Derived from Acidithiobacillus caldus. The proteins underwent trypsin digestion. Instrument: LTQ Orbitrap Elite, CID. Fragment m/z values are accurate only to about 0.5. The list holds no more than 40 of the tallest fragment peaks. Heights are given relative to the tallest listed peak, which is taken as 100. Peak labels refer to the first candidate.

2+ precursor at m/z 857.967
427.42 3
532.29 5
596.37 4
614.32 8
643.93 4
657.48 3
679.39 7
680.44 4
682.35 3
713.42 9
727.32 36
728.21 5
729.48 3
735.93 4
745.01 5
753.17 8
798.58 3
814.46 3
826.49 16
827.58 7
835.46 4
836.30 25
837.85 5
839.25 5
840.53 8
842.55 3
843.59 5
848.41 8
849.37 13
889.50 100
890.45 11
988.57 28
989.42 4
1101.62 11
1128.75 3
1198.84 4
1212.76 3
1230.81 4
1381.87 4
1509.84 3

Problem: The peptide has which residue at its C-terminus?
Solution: Arginine, R.

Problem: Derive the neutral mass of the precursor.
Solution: 1713.919 Da, which is the difference m/z − 1.00728 multiplied by 2.

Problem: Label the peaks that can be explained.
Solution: y4 at 532.29 | y5 at 679.39 | y7 at 889.50 | y8 at 988.57 | y9 at 1101.62 | y10 at 1230.81 | y12++ at 745.01 | b5 at 614.32 | b6 at 727.32 | b7 at 826.49 | y10-H2O at 1212.76 | y12-H2O++ at 735.93 | b5-H2O at 596.37 | a7 at 798.58 | b6 M+1 at 728.21 | b7 M+1 at 827.58 | y7 M+1 at 890.45 | y8 M+1 at 989.42

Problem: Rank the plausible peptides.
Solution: LLEEEIVPLFYHGR, 99%

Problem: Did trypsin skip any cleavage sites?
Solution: The peptide contains none.